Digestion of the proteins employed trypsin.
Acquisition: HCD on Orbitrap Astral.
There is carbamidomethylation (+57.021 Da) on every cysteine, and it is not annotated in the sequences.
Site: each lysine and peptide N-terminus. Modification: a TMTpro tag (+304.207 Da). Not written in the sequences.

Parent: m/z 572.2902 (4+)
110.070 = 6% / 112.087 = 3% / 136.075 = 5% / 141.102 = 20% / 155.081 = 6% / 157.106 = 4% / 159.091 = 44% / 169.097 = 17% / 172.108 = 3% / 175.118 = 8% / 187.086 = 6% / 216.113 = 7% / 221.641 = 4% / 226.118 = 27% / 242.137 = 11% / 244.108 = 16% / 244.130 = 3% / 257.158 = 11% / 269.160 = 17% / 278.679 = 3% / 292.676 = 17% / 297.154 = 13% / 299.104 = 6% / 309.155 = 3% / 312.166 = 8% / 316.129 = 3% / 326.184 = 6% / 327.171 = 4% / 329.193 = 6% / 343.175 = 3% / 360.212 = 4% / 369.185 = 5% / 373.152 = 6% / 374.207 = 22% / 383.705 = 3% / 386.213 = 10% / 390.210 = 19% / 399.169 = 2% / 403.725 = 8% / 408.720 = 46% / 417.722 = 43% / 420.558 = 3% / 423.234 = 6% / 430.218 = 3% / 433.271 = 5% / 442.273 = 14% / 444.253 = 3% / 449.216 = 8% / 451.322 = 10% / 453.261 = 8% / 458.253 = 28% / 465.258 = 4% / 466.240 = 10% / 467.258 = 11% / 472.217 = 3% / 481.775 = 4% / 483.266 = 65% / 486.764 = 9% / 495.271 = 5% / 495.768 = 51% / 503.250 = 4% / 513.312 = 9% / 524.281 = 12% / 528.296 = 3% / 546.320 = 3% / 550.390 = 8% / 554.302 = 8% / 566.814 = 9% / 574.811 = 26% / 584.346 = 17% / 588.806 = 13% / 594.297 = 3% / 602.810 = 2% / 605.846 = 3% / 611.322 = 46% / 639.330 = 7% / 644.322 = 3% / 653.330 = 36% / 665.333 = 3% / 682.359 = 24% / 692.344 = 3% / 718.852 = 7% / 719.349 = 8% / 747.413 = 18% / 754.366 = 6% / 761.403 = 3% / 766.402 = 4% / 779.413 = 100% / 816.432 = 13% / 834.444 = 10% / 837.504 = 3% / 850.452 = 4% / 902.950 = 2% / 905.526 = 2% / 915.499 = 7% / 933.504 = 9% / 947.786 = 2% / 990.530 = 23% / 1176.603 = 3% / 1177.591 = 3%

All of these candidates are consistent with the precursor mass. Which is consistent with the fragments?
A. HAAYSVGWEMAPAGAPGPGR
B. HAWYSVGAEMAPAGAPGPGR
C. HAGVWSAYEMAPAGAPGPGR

A, namely HAAYSVGWEMAPAGAPGPGR. b and y ions matched to peaks: 30 for A, 20 for B and 20 for C.

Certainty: almost certain, 99%
Fragment ions: y9 at 779.413, y5 at 483.266, b7^2 at 495.768, b5-18^2 at 408.720, y7 at 611.322, imm W at 159.091, b5^2 at 417.722, b9^2 at 653.330, b6-18^2 at 458.253, internal-PAG at 226.118, y8 at 682.359, b7 at 990.530, b4^2 at 374.207, internal-AP-28 at 141.102, y9^2 at 390.210, b4 at 747.413, b3 at 584.346, b3^2 at 292.676, internal-AP at 169.097, internal-GW at 244.108, b1 at 442.273, b5-18 at 816.432, b8^2 at 588.806, internal-APAG at 297.154, y5^2 at 242.137, b2^2 at 257.158, b6^2 at 467.258, y5-17 at 466.240, b5 at 834.444, y4 at 386.213, b7-18^2 at 486.764, b6 at 933.504, b2 at 513.312, b10^2 iso1 at 719.349, y1 at 175.118, y3-17 at 312.166, y6 at 554.302, b6-18 at 915.499, internal-GW-28 at 216.113, b10^2 at 718.852, b11^2 at 754.366, internal-GWE at 373.152, internal-PG at 155.081, imm H at 110.070, y3 at 329.193, imm Y at 136.075, y4-17 at 369.185, b1^2 at 221.641, y10 at 850.452, b8 at 1176.603, internal-VGWE at 472.217, internal-VGW at 343.175, y8-17 at 665.333, imm R-17 at 112.087, internal-WE at 316.129, b9-18^2 at 644.322, internal-SVG at 244.130, internal-PGPG at 309.155, y7-17 at 594.297